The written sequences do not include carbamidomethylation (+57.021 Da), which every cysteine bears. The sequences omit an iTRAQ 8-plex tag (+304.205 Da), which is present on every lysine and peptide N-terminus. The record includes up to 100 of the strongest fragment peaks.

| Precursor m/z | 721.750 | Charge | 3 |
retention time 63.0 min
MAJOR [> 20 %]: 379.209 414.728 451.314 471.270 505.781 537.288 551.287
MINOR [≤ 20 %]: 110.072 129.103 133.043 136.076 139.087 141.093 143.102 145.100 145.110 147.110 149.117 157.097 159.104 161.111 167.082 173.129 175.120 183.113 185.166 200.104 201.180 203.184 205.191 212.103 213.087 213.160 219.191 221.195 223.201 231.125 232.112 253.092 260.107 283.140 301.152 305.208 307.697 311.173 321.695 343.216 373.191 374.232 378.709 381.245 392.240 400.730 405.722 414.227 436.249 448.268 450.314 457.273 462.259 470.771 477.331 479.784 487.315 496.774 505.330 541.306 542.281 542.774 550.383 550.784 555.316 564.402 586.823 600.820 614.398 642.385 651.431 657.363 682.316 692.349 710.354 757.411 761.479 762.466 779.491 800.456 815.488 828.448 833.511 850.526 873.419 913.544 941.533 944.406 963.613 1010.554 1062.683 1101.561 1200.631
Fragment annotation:
- y1, 451.31
- y2, 550.38
- y3, 651.43
- y4, 779.49
- y5, 850.53
- y6, 963.61
- y7, 1062.68
- b1, 392.24
- b2, 505.33
- b3, 642.39
- b3 2+, 321.70
- b4, 757.41
- b4 2+, 379.21
- b5, 828.45
- b5 2+, 414.73
- b6, 941.53
- b6 2+, 471.27
- b7, 1101.56
- b7 2+, 551.29
- b8, 1200.63
- b8 2+, 600.82
- b9 2+, 657.36
- y4-H2O, 761.48
- y4-NH3, 762.47
- y4-H2O 2+, 381.25
- b2-H2O, 487.32
- b5-H2O 2+, 405.72
- b6-H2O 2+, 462.26
- b7-H2O 2+, 542.28
- a2, 477.33
- a3, 614.40
- a5, 800.46
- VL-CO internal, 185.17
- AQ internal, 200.10
- VL internal, 213.16
- CV-CO internal, 232.11
- HD internal, 253.09
- CV internal, 260.11
- AQT-H2O internal, 283.14
- AQT internal, 301.15
- LCV internal, 373.19
- immonium H, 110.07
- immonium C(cam), 133.04
Possible identities:
  SLHDALCVLAQTVK [99%]
Formula: C81[13C]14H163N25[15N]2O27S; Explained intensity: 63%; Backbone bonds with an ion: 13 of 13; Neutral mass: 2162.228 Da

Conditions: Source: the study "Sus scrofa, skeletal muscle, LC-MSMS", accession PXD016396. Biological source: Sus scrofa domesticus. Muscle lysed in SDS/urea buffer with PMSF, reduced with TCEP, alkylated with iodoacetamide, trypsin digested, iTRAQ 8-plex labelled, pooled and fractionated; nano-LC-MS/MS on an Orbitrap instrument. Sample conditions: run type: fraction series; strain: Duroc x Landrace x Large White crossbred; material: longissimus dorsi skeletal muscle; multiplexed diets: control (1.31% lysine), lysine deficiency (0.83% lysine), lysine rescue, pooled reference; fraction: 12. Digestion enzyme: trypsin. Peptides were fragmented with HCD and the spectra were recorded on Orbitrap Fusion.